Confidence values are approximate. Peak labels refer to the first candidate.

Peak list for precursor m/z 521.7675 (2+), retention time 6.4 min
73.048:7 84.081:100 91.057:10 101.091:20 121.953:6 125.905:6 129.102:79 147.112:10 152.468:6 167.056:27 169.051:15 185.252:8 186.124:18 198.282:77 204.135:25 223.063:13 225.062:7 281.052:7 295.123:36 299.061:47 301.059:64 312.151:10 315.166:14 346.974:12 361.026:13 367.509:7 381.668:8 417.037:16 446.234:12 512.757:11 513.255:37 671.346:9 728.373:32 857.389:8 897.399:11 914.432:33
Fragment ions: y1 +K 147.112, y2 +G 204.135, y4 +NQ 446.234, y6 +PQ 671.346, y7 +G 728.373, y9 +GE 914.432, b2 +KG 186.124, b3 +E 315.166, y1-H2O 129.102, y9-NH3 897.399, parent-H2O²⁺ 512.757, parent-NH3²⁺ 513.255, imm K-NH3 84.081
Proposed peptide: KGEGPQNQGK
Estimated probability: 99%
Explained intensity: 48% | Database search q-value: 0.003 | Protein: Ribosome-binding protein 1 (Rrbp1, Q99PL5) | Protein's organism: Mus musculus | Neutral mass: 1041.520 Da

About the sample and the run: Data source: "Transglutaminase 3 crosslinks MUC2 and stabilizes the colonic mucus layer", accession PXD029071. Biological source: Mus musculus. Sample details: strain: C57BL/6N; material: colonic mucus, MUC2 gel band; genotype: wild type. The digest was prepared with trypsin. The instrument in this experiment was Q Exactive HF.